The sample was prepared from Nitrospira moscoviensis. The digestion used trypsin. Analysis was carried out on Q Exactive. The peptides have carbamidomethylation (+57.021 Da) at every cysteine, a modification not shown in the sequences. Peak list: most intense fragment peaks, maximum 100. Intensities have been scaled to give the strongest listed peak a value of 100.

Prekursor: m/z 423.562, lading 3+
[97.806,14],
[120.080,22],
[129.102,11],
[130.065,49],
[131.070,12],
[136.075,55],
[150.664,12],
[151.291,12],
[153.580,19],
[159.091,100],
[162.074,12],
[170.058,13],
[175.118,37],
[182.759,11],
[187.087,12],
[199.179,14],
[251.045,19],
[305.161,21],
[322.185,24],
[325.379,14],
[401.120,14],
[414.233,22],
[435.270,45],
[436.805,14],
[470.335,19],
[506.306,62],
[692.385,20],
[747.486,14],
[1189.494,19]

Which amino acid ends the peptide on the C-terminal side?
Arginine (R)

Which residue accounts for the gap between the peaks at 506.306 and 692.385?
The interval measures 186.079 and matches tryptophan (W), residue mass 186.079.

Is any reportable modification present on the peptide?
Modifications to report: none.

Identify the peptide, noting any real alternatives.
KGEVYWALFR
Match confidence: 99%

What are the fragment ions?
175.118 [y1], 322.185 [y2], 435.270 [y3], 506.306 [y4], 692.385 [y5], 414.233 [b4], 305.161 [y2-NH3], 120.080 [Imm-F], 136.075 [Imm-Y], 159.091 [Imm-W]

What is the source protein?
Putative Peptidase M22 (NITMOv2_1467, A0A0K2GAI9), residues 120 to 129.

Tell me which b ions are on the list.
b4.

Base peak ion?
Identity of m/z 159.091: Imm-W - the immonium ion of tryptophan.

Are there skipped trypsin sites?
1 in total, after K1.